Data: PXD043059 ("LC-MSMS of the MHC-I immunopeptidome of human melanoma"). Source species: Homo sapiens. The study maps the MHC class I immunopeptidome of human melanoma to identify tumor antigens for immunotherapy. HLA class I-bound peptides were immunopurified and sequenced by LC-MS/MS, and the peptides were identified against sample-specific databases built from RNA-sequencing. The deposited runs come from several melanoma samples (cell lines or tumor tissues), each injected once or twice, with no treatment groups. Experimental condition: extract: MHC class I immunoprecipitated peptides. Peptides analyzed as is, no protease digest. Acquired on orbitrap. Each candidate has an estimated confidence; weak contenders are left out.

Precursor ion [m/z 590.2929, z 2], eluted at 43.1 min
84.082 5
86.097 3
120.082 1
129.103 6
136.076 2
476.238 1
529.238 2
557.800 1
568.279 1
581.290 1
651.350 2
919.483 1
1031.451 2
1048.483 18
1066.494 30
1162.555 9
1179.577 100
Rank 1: REQDRFTDI [very likely, 90%]
Protein match: Zinc finger protein 131 (ZNF131, P52739)
Position in protein: 28-36
Order not shown by the fragments: R1-D4, R5-D8
Ions assigned:
ion	m/z
L/I immonium	86.097
F immonium	120.082
b4	529.238
precursor-H2O++	581.290
y5	651.350
b8-NH3	1031.451
b8	1048.483
precursor	1179.577